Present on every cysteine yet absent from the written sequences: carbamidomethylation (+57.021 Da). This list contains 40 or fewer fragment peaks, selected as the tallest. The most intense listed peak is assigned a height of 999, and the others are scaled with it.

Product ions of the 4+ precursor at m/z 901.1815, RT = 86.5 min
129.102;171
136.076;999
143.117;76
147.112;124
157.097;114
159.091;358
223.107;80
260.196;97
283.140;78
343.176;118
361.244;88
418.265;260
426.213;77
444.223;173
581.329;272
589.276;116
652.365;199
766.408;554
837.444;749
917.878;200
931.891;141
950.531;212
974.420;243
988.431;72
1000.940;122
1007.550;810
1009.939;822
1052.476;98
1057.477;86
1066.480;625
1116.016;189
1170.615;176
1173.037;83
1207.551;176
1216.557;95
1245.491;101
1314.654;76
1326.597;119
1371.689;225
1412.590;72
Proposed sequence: GVWTYSDDGKDHSEQELAIVGGSYGLANAYGTLK
Confidence in the match: 0.99
Competing matches: none
Monoisotopic mass: 3600.7009 Da
Backbone bonds with an ion: 20 of 33
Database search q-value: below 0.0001
Peak annotations:
mz,ion
129.10,a2
136.08,Imm-Y
147.11,y1
157.10,b2
159.09,Imm-W
260.20,y2
343.18,b3
361.24,y3
418.27,y4
426.21,b4-18
444.22,b4
581.33,y5
589.28,b5-18
652.37,y6
766.41,y7
837.44,y8
917.88,b16(2+)
950.53,y9
974.42,b17(2+)
1000.94,b18-18(2+)
1007.55,y10
1009.94,b18(2+)
1057.48,b19-18(2+)
1066.48,b19(2+)
1116.02,b20(2+)
1170.62,y11
1173.04,b22(2+)
1207.55,b23-18(2+)
1216.56,b23(2+)
1326.60,b25(2+)
1371.69,y14

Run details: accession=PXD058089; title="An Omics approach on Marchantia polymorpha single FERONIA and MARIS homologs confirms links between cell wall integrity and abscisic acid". Biological source: Marchantia polymorpha. Peptides were generated by digestion with trypsin. Mass spectrometer: Q Exactive Plus. Fragmentation method: HCD.